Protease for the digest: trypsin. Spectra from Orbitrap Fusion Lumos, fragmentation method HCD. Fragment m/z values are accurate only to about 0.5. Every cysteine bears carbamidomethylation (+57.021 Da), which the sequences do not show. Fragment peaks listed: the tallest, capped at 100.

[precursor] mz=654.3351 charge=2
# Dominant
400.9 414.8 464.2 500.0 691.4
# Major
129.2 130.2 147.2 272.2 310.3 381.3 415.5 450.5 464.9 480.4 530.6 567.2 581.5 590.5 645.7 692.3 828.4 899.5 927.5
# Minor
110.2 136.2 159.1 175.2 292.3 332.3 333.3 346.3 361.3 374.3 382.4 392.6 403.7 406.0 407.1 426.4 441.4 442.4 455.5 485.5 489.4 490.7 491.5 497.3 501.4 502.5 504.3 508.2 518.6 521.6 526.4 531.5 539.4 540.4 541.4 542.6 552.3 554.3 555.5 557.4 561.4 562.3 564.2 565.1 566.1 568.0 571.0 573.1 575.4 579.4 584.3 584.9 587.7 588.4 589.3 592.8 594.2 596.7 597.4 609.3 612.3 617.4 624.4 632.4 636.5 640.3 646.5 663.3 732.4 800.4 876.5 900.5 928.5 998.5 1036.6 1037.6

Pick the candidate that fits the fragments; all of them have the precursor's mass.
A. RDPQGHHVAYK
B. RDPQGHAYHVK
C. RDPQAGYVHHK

Option A. Matching b and y ions: 20 for A, 13 for B and 8 for C.

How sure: 99%
Ions assigned: [(147.2, "y_1 +K"), (310.3, "y_2 +Y"), (381.3, "y_3 +A"), (480.4, "y_4 +V"), (617.4, "y_5 +H"), (1036.6, "y_9"), (272.2, "b_2 +RD"), (497.3, "b_4 +PQ"), (554.3, "b_5 +G"), (691.4, "b_6 +H"), (828.4, "b_7 +H"), (414.8, "b_7(2+)"), (927.5, "b_8 +V"), (464.2, "b_8(2+)"), (998.5, "b_9 +A"), (500.0, "b_9(2+)"), (292.3, "y_2-18"), (129.2, "a_1"), (800.4, "a_7"), (645.7, "p-18(2+)"), (110.2, "immonium H"), (136.2, "immonium Y"), (382.4, "y_3 13C"), (692.3, "b_6 13C"), (928.5, "b_8 13C"), (1037.6, "y_9 13C")]